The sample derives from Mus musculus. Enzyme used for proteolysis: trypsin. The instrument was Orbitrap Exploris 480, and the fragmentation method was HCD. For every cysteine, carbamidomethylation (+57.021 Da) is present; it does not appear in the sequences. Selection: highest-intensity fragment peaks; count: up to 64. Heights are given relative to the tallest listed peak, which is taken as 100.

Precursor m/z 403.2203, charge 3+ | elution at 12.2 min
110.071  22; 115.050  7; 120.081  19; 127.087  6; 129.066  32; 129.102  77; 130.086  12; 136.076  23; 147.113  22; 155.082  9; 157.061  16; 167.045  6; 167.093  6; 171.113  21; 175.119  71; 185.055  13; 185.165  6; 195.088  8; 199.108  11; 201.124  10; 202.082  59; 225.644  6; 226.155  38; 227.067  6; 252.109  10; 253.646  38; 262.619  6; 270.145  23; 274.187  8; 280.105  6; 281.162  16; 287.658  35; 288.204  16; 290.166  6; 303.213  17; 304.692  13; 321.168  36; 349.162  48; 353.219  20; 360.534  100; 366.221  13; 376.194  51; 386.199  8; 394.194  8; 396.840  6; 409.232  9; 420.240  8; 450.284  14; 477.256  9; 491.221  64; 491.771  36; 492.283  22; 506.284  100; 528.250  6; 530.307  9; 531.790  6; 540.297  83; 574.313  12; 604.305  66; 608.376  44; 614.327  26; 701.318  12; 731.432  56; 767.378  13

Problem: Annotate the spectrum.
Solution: imm(H) = 110.071, b2 = 129.066, y1 = 175.119, internal GGH = 252.109, y4^2+ = 253.646, internal PGGH = 349.162, y10^3+ = 360.534, y6^2+ = 366.221, y3 = 409.232, y9^2+ = 491.771, y4 = 506.284, y10^2+ = 540.297, internal PGGHPK = 574.313, y6 = 731.432

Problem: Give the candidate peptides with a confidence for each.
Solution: GAPGGHPKPPHR
How sure: confident